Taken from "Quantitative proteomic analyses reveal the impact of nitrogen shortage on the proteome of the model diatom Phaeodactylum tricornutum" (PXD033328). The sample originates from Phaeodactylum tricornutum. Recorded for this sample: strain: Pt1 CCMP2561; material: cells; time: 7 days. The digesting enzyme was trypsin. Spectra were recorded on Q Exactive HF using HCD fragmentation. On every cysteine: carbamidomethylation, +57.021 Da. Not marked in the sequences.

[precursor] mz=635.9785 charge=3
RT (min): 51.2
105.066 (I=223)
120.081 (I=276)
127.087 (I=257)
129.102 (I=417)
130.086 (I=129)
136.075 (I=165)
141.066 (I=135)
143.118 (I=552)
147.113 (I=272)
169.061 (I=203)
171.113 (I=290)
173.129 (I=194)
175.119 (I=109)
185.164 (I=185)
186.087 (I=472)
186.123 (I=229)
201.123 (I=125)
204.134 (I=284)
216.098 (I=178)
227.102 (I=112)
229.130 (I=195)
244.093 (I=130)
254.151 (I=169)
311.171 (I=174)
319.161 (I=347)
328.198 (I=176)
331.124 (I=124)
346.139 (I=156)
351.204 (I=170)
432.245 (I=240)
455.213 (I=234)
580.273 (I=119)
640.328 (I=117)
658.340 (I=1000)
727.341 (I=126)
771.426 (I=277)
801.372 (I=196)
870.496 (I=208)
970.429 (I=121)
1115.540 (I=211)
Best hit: SQDFTVLGGSLSETHAEK [85%]
Modified residues: none
Chemical formula: C81H128N22O31
Calculated mass: 1904.9116 Da
Bond coverage: 5 of 17
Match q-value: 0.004
Taxon: Phaeodactylum tricornutum
Neutral mass: 1904.914 Da
Peptide ends: one end was not made by the enzyme
Order not fixed by the main ion series: S1-Q2, F4-L7, G8-L11, S12-E17
Ions assigned: {"immonium F": 120.081, "y1-H2O+": 129.102, "y1-NH3+": 130.086, "y1+": 147.113, "b2+": 216.098, "b3+": 331.124, "y7+": 801.372, "y11+": 1115.540}